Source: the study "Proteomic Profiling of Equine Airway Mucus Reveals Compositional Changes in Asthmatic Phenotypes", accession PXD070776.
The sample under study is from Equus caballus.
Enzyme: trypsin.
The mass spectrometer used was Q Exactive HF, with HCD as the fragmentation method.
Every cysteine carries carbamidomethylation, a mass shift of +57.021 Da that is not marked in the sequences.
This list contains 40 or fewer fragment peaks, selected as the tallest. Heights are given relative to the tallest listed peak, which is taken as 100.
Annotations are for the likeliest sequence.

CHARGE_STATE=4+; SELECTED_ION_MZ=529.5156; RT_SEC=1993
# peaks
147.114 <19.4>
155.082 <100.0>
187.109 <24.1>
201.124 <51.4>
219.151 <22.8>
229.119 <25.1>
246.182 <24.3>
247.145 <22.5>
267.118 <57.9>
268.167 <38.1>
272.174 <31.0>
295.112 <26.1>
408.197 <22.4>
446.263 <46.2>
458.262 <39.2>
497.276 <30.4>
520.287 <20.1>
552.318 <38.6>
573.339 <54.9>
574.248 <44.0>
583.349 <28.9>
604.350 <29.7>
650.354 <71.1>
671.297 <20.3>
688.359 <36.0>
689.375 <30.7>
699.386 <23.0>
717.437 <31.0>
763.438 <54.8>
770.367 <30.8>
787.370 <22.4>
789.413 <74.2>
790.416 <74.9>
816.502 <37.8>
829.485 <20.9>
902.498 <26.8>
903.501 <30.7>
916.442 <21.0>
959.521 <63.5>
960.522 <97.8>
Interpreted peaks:
147.114  y1
246.182  y2
458.262  y4
916.442  y8
787.370  b7
Matches: {"TPEVTCVVVDVSQENPDVK": "90%"}
PTMs: only the fixed ones
Elemental formula: C89H147N23O34S
Probable co-eluting peptide: M(ox)FLGFPTTK/2 at m/z 529.28, with b2 295.112, b3 408.197, y4 446.263, y6 650.354, y7 763.438